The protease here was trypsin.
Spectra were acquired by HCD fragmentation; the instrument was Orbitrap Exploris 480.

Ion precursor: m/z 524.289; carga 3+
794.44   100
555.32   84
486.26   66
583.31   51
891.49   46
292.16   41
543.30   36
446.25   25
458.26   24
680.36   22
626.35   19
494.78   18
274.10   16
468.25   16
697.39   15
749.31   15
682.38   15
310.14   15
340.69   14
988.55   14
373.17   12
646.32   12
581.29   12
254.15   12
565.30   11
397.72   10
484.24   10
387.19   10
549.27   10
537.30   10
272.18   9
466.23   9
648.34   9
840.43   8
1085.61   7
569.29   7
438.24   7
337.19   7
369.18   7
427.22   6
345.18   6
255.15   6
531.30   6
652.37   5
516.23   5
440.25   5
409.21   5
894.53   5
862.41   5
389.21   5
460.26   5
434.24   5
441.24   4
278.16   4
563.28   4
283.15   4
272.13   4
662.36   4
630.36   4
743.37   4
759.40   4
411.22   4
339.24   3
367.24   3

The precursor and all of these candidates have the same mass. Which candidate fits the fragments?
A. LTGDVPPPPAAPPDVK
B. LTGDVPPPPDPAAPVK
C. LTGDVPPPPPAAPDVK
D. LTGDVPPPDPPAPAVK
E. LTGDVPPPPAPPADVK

A, LTGDVPPPPAAPPDVK. Ion matches (b and y): 17 for A, 13 for B, 14 for C, 12 for D and 14 for E.

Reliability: 0.99
Identified fragments:
  458.26 y4
  555.32 y5
  278.16 y5++
  626.35 y6
  697.39 y7
  794.44 y8
  397.72 y8++
  891.49 y9
  446.25 y9++
  988.55 y10
  494.78 y10++
  1085.61 y11
  543.30 y11++
  387.19 b4
  486.26 b5
  583.31 b6
  680.36 b7
  440.25 y4-H2O
  441.24 y4-NH3
  537.30 y5-H2O
  340.69 y7-NH3++
  389.21 y8-NH3++
  254.15 b3-H2O
  369.18 b4-H2O
  468.25 b5-H2O
  565.30 b6-H2O
  662.36 b7-H2O
  759.40 b8-H2O
  652.37 a7
  272.13 int GDV
  274.10 int TGD
  310.14 int PPD
  337.19 int PPAA
  373.17 int TGDV
  409.21 int DVPP
  434.24 int PPPAA
  460.26 int PPPPA
  531.30 int PPPPAA
  549.27 int PAAPPD